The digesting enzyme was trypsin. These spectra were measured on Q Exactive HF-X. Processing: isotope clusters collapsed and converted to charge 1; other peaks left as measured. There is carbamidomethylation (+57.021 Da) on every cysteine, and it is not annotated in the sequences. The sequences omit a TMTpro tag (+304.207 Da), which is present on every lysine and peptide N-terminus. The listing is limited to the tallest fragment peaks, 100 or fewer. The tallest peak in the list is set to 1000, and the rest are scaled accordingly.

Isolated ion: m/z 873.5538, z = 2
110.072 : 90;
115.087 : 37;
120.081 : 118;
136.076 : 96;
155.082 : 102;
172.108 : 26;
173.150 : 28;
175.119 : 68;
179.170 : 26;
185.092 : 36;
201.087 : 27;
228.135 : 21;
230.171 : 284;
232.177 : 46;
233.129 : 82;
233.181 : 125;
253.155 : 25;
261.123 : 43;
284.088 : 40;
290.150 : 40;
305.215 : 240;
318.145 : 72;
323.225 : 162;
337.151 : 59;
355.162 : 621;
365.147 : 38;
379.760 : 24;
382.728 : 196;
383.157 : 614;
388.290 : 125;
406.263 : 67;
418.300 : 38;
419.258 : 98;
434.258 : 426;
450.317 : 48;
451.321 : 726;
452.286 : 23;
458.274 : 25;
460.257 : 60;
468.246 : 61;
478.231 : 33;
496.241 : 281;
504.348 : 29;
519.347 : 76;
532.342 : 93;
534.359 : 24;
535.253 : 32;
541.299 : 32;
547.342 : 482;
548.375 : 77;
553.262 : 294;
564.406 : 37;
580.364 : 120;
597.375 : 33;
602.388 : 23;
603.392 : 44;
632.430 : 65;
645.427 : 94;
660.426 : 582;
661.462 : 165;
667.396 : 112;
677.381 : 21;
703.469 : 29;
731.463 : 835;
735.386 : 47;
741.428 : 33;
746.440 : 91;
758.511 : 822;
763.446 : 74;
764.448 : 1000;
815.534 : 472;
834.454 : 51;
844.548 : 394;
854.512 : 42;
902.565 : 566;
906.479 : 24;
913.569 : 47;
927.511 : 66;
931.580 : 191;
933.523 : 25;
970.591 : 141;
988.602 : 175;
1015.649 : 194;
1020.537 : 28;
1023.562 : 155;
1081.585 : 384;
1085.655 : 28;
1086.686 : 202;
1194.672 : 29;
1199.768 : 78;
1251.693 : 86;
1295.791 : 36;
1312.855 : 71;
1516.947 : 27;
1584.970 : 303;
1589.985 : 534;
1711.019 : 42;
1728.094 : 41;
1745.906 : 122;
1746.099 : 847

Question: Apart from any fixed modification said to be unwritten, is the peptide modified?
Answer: No.

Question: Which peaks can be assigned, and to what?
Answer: [(451.321, "y1 +K"), (564.406, "y2 +L"), (661.462, "y3 +P"), (758.511, "y4 +P"), (815.534, "y5 +G"), (902.565, "y6 +S"), (1015.649, "y7 +I"), (1086.686, "y8 +A"), (1199.768, "y9 +L"), (1312.855, "y10 +L"), (434.258, "b1 +E"), (547.342, "b2 +L"), (660.426, "b3 +L"), (731.463, "b4 +A"), (844.548, "b5 +I"), (931.580, "b6 +S"), (988.602, "b7 +G"), (1085.655, "b8 +P"), (1295.791, "b10 +PL"), (913.569, "b6-H2O"), (970.591, "b7-H2O"), (406.263, "a1"), (519.347, "a2"), (632.430, "a3"), (703.469, "a4"), (1746.099, "p"), (155.082, "GP internal"), (305.215, "whole tag")]

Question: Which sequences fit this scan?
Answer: ELLAISGPPLK (very high, 99%)

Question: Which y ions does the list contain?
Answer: y1, y2, y3, y4, y5, y6, y7, y8, y9 and y10.